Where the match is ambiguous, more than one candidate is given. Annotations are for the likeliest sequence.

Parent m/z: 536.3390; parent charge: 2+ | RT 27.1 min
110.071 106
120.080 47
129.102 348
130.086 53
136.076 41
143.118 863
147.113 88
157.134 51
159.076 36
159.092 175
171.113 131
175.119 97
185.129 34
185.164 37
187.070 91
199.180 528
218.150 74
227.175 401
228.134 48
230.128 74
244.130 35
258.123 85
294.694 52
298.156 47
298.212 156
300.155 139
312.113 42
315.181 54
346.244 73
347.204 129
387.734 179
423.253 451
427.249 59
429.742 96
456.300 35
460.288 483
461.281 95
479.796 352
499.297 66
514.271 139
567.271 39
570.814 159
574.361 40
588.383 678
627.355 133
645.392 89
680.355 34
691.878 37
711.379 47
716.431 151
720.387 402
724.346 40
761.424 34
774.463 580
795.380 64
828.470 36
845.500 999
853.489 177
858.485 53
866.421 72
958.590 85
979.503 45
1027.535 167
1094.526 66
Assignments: 175.119 = y1 +R | 347.204 = y3 +TA | 460.288 = y4 +I | 588.383 = y5 +K | 294.694 = y5(2+) | 774.463 = y6 +W | 387.734 = y6(2+) | 845.500 = y7 +A | 423.253 = y7(2+) | 958.590 = y8 +L | 479.796 = y8(2+) | 227.175 = b2 +LL | 298.212 = b3 +A | 828.470 = y7-NH3 | 199.180 = a2 | 157.134 = internal-LA-CO | 185.129 = internal-LA | 230.128 = internal-AW-CO | 258.123 = internal-AW | 315.181 = internal-WK | 159.092 = imm(W)
Best match: LLAWKITAR
Certainty: 99%
Modifications: none; Formula: C51H86N14O11; Calculated mass: 1070.6600 Da; Error: +3.2 ppm; Intensity explained: 55%; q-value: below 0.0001; Protein match: Tyrosine--tRNA ligase (Amuc_0140, B2ULU0); Species: Akkermansia muciniphila; Observed mass: 1070.663 Da; Residues the ladder does not order: T7-A8

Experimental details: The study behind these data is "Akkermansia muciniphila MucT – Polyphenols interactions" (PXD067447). Sample source (organism): Akkermansia muciniphila ATCC BAA-835. Sample conditions: strain: MucT (ATCC BAA-835); material: cells; medium: basal medium; treatment: vehicle control; time: 12 h. The proteins were cleaved with trypsin. Spectra were recorded on Orbitrap Exploris 480 using HCD fragmentation.